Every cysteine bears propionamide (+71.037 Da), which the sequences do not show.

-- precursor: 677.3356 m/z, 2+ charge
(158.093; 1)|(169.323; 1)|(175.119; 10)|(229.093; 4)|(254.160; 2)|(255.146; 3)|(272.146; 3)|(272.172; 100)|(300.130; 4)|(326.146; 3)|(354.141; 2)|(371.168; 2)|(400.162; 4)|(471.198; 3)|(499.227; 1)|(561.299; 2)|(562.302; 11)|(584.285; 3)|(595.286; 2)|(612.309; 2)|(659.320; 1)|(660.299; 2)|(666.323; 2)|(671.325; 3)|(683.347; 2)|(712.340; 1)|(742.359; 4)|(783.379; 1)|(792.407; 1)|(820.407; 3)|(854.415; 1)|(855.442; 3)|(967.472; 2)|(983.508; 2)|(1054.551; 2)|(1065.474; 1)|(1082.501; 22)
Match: GGNAAQLAHFDPR, 99%
Modifications: none
Chemical formula: C58H88N20O18
Calculated mass: 1352.6585 Da
Precursor mass error: -1.4 ppm
Share of listed intensity explained: 87%
Source protein: Glycerol-3-phosphate dehydrogenase [NAD(+)], cytoplasmic (GPD1, Q5EA88)
Position in protein: 23-35
Observed mass: 1352.657 Da
Specificity: one end was not made by the enzyme
Interpreted peaks: y1-NH3 (158.093) | y1 (175.119) | b3 (229.093) | y2-H2O (254.160) | y2-NH3 (255.146) | y2 (272.172) | b4 (300.130) | b5-NH3 (354.141) | b5 (371.168) | int HFD (400.162) | int AHFD (471.198) | b6 (499.227) | b7-NH3 (595.286) | b7 (612.309) | b8-NH3 (666.323) | y5 (671.325) | b8 (683.347) | y6 (742.359) | a9 (792.407) | b9 (820.407) | y7 (855.442) | b10 (967.472) | y8 (983.508) | y9 (1054.551) | b11-NH3 (1065.474) | b11 (1082.501)

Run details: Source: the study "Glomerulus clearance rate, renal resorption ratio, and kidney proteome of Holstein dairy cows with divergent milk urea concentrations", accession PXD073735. Species: Bos taurus. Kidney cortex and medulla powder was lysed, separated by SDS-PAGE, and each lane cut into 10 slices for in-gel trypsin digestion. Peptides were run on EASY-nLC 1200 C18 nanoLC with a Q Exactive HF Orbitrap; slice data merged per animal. Experimental condition: strain: German Holstein; material: kidney cortex and medulla; medium: total mixed ration, 15% crude protein. Enzyme: trypsin. The peptides were measured on Q Exactive HF.